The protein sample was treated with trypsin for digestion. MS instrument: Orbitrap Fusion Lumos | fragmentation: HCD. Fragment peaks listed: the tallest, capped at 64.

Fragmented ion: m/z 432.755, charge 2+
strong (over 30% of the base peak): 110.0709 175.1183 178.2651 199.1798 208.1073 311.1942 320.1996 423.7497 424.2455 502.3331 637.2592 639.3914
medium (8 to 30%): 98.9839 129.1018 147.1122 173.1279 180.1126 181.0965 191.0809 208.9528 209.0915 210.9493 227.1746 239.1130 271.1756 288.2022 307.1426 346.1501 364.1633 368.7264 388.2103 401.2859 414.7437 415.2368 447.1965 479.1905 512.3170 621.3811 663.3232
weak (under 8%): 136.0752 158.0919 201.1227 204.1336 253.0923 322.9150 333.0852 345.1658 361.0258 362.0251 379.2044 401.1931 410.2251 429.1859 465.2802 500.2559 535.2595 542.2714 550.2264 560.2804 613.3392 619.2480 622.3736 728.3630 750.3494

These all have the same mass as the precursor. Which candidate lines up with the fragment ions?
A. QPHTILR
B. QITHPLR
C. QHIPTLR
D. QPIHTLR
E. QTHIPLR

A
b and y ions matched to peaks: 7 for A, 3 for B, 4 for C, 5 for D and 3 for E.

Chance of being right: 0.90
Peaks accounted for: 639.3914 is y5, 424.2455 is parent-NH3^2, 423.7497 is parent-H2O^2, 208.1073 is b2-H2O, 502.3331 is y4, 320.1996 is y5^2, 110.0709 is imm. H, 175.1183 is y1, 199.1798 is int. IL-CO, 311.1942 is y5-H2O^2, 401.2859 is y3, 288.2022 is y2, 209.0915 is b2-NH3, 346.1501 is b3-NH3, 621.3811 is y5-H2O, 239.1130 is int. HT, 227.1746 is int. IL, 447.1965 is b4-NH3, 271.1756 is y2-NH3, 368.7264 is y6^2, 158.0919 is y1-NH3, 345.1658 is b3-H2O, 560.2804 is b5-NH3, 465.2802 is int. HTIL